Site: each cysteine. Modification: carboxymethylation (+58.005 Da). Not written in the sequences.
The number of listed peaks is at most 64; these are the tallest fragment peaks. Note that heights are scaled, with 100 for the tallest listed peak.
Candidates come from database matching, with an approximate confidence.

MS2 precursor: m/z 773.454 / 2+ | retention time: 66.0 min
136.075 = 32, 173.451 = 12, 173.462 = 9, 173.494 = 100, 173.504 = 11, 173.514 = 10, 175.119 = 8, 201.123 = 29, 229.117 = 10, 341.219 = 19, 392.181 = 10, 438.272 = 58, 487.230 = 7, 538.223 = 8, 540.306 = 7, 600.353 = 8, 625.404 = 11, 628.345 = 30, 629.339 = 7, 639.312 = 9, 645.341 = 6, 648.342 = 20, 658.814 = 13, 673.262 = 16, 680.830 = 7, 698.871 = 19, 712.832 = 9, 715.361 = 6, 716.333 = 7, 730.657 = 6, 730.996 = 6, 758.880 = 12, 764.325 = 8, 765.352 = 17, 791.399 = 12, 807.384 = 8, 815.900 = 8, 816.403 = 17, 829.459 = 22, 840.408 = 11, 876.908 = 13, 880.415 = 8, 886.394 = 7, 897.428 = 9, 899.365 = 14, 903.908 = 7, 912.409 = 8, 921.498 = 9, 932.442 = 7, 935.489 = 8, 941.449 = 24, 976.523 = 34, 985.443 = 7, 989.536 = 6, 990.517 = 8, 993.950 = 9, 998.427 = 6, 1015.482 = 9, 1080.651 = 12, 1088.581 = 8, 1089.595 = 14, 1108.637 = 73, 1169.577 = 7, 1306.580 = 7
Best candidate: LRLEIPISGEPPPK
Assignment confidence: 60%
Neutral mass: 1544.893 Da
Peak identities: 1108.637 is b(10); 438.272 is y(4); 341.219 is y(3); 625.404 is b(5); 921.498 is y(9)

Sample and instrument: Sample species: Sus scrofa. Proteins were proteolysed with trypsin. Mass spectrometer used: Orbitrap Fusion.